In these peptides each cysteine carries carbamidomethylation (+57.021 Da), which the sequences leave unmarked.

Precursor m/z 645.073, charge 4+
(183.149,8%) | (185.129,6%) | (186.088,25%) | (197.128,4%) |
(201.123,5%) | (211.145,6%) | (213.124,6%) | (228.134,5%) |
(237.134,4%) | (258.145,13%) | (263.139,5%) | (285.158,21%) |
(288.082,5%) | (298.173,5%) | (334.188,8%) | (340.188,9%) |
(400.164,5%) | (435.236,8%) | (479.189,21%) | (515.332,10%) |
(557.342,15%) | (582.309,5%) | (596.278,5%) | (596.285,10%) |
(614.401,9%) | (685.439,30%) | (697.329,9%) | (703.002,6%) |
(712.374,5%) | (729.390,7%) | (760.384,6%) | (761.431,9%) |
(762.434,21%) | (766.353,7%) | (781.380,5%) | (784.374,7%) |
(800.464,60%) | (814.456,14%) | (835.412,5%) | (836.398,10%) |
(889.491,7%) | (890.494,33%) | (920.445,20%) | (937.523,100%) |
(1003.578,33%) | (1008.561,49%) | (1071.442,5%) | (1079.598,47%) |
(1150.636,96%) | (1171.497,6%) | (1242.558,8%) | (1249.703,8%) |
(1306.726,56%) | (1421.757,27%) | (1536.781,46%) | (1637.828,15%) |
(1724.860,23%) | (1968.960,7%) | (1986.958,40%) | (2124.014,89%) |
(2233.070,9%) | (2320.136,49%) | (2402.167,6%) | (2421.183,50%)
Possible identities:
1. GVTPVHFDSTN[+0.9840]DGVAAAHDAVNLLR 90%
PTMs: deamidation on N11; Matched intensity: 74%; Bond coverage: 19 of 24; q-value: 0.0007; Measured neutral mass: 2576.263 Da; Residues whose order the peaks leave open: G1-V2, P4-V5, N22-R25
Labelled peaks:
(183.149,8%) ? | (185.129,6%) ? | (186.088,25%) ? | (197.128,4%) int PV |
(201.123,5%) int VT | (211.145,6%) ? | (213.124,6%) ? | (228.134,5%) int NL |
(237.134,4%) int VH | (258.145,13%) b3 | (263.139,5%) ? | (285.158,21%) int AVN |
(288.082,5%) int N[+0.9840]DG | (298.173,5%) ? | (334.188,8%) int PVH | (340.188,9%) ? |
(400.164,5%) int HFD | (435.236,8%) int TPVH | (479.189,21%) ? | (515.332,10%) y4 |
(557.342,15%) ? | (582.309,5%) ? | (596.278,5%) ? | (596.285,10%) int PVHFD |
(614.401,9%) y5 | (685.439,30%) y6 | (697.329,9%) ? | (703.002,6%) ? |
(712.374,5%) ? | (729.390,7%) ? | (760.384,6%) y15-NH3(2+) | (761.431,9%) ? |
(762.434,21%) ? | (766.353,7%) ? | (781.380,5%) ? | (784.374,7%) ? |
(800.464,60%) y7 | (814.456,14%) ? | (835.412,5%) b8-H2O | (836.398,10%) ? |
(889.491,7%) ? | (890.494,33%) ? | (920.445,20%) y18(2+) | (937.523,100%) y8 |
(1003.578,33%) ? | (1008.561,49%) y9 | (1071.442,5%) ? | (1079.598,47%) y10 |
(1150.636,96%) y11 | (1171.497,6%) ? | (1242.558,8%) ? | (1249.703,8%) y12 |
(1306.726,56%) y13 | (1421.757,27%) y14 | (1536.781,46%) y15 | (1637.828,15%) y16 |
(1724.860,23%) y17 | (1968.960,7%) y19-H2O | (1986.958,40%) y19 | (2124.014,89%) y20 |
(2233.070,9%) ? | (2320.136,49%) y22 | (2402.167,6%) ? | (2421.183,50%) y23

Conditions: Sample species: Enterobacter cloacae. Experimental condition: strain: ATCC 23355; material: cell lysate; extract: streptavidin enrichment of click-labelled proteins. Digestion protease: trypsin. Instrument for these spectra: Q Exactive Plus. The software merged each recognised isotope cluster into one peak at charge 1.